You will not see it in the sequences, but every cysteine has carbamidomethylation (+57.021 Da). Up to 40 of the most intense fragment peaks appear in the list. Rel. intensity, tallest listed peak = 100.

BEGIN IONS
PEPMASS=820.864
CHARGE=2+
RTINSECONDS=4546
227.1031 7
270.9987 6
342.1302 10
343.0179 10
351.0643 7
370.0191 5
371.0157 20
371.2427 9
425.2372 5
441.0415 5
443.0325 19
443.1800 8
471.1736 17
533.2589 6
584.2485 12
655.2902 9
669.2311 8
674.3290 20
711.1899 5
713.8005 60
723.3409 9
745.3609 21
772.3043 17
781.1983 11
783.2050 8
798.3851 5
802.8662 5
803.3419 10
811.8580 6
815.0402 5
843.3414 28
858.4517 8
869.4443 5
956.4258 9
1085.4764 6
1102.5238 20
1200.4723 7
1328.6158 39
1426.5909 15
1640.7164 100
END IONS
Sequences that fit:
  ITPEDEIAGMDLT[Phospho]R - very high
Modified residues: phosphorylation on T13
Elemental formula: C65H110N17O28PS
Calculated monoisotopic mass: 1639.7165 Da
Explained intensity: 73%
Cleavages seen: 6 of 13
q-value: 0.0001
Observed mass: 1639.713 Da
Order taken from the database: I1-T2, P3-D5, G9-M10, D11-R14
Peak identities:
mz,ion
227.1031,internal-PE
342.1302,internal-PED
371.2427,y3-H3PO4+
443.1800,internal-TPED
471.1736,internal-PEDE
584.2485,y4+
655.2902,internal-PEDEIA
674.3290,y6-H3PO4+
713.8005,y12++
745.3609,y7-H3PO4+
772.3043,y6+
798.3851,b7+
811.8580,prec-H2O++
843.3414,y7+
858.4517,y8-H3PO4+
956.4258,y8+
1085.4764,y9+
1102.5238,y10-H3PO4+
1328.6158,y12-H3PO4+
1426.5909,y12+
1640.7164,prec+

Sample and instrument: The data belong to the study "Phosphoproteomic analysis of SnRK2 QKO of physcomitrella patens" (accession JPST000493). The study looks for phosphoproteins that act downstream of SnRK2 protein kinases in abscisic acid (ABA) signalling in the moss Physcomitrella patens. Phosphoproteomes of a SnRK2 quadruple knockout mutant were measured by label-free LC-MS/MS, presumably alongside wild type. Experimental condition: organism: Physcomitrella patens. Digested with trypsin. Mass spectrometer: TripleTOF 5600.